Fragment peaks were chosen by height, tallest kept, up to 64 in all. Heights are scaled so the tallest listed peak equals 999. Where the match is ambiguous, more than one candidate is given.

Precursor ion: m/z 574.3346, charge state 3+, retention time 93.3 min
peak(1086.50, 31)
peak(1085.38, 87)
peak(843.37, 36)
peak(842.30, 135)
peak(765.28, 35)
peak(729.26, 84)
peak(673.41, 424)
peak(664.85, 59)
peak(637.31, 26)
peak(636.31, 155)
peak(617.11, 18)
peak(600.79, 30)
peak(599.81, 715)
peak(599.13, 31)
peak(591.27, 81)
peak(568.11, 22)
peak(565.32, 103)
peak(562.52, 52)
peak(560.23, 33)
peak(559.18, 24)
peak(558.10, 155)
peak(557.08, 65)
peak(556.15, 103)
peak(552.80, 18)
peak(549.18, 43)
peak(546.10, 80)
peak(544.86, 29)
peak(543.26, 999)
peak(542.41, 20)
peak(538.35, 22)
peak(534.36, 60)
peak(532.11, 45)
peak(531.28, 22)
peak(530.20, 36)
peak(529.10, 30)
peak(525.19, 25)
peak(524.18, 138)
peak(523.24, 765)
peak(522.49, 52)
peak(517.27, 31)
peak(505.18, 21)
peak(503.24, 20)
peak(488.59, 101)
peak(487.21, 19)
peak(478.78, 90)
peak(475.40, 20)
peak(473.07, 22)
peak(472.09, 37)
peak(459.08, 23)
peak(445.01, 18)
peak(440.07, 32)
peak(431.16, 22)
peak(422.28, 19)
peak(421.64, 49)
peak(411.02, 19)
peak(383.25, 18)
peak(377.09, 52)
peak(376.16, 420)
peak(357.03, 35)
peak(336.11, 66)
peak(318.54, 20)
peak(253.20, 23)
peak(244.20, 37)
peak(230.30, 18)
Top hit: (tmt)-ELQELNELFK(tmt), high
Modified residues: a TMT 6/10/11-plex tag on the N-terminus and a TMT 6/10/11-plex tag on K10
Calculated mass: 1719.9813 Da
Share of listed intensity explained: 72%
Measured neutral mass: 1719.982 Da
Residues the ladder does not order: E1-L2, Q3-E4
Explained peaks: y1 (376.16) | y1 M+1 (377.09) | b5^2 (421.64) | y5^2 (440.07) | b2 (472.09) | b6^2 (478.78) | y2-18 (505.18) | y2 (523.24) | y2 M+1 (524.18) | b7^2 (543.26) | b8-18^2 or b8-17^2 (591.27) | b8^2 (599.81) | y3 (636.31) | y3 M+1 (637.31) | b9^2 (673.41) | b4 (729.26) | y4 (765.28) | b5 (842.30) | b5 M+1 (843.37) | b7 (1085.38) | b7 M+1 (1086.50)

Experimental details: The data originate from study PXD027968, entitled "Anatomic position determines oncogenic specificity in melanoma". organism=Homo sapiens. The sample: strain: WM3918; material: melanoma cells; genotype: CRKL overexpression; extract: anti-V5 immunoprecipitation; multiplexed groups: V5-tagged CRKL bait (6 replicates) and untagged CRKL control (5 replicates). Digestion enzyme: trypsin. Mass spectrometer: Orbitrap Fusion Lumos. Fragmentation method: CID. Fragments were measured at unit resolution, so match them within 0.5 m/z.